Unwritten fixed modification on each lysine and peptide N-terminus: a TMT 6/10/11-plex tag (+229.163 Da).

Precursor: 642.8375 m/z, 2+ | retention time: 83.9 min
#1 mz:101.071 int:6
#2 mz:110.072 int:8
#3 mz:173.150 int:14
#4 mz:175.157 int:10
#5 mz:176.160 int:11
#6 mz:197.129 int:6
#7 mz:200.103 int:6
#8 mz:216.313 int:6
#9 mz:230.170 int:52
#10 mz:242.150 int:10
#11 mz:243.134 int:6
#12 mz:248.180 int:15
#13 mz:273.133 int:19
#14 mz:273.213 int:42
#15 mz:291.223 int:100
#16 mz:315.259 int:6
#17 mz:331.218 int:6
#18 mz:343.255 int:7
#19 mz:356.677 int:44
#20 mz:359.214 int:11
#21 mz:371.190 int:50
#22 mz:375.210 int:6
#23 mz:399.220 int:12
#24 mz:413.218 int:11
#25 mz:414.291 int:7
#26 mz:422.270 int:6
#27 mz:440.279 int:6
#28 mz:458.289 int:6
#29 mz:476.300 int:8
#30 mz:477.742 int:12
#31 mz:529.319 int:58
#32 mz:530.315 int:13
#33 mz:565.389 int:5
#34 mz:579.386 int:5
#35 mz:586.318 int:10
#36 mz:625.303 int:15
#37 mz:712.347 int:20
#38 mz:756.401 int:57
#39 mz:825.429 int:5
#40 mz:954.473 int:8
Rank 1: THEDIEAQI [fairly confident, 95%]
Modified residues: only the fixed ones | Formula: C52[13C]4H90N13[15N]O20 | Error: +3.4 ppm | Share of listed intensity explained: 28% | Bonds covered: 4 of 8 | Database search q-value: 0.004 | Source protein: Splicing factor 3B subunit 1 (SF3B1, O75533) | Position in protein: 7-15 | Peptide ends: one end was not made by the enzyme | Residues whose order the peaks leave open: H2-D4, A7-I9
Fragment matches:
| m/z | ion |
|---|---|
| 331.218 | b1 |
| 712.347 | b4 |
| 356.677 | b4^2 |
| 825.429 | b5 |
| 413.218 | b5^2 |
| 954.473 | b6 |
| 477.742 | b6^2 |
| 242.150 | y2-H2O |
| 243.134 | y2-NH3 |
| 440.279 | a2 |
| 101.071 | immonium Q |
| 110.072 | immonium H |
| 230.170 | intact tag |

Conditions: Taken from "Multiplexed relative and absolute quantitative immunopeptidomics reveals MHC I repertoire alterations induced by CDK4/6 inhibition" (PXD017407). In terms of species, the sample is from Homo sapiens. Sample details: strain: SK-MEL-28; material: cultured cells; extract: MHC class I immunoprecipitated peptides. The protease here was trypsin. Spectra were acquired by HCD fragmentation; the instrument was Q Exactive HF.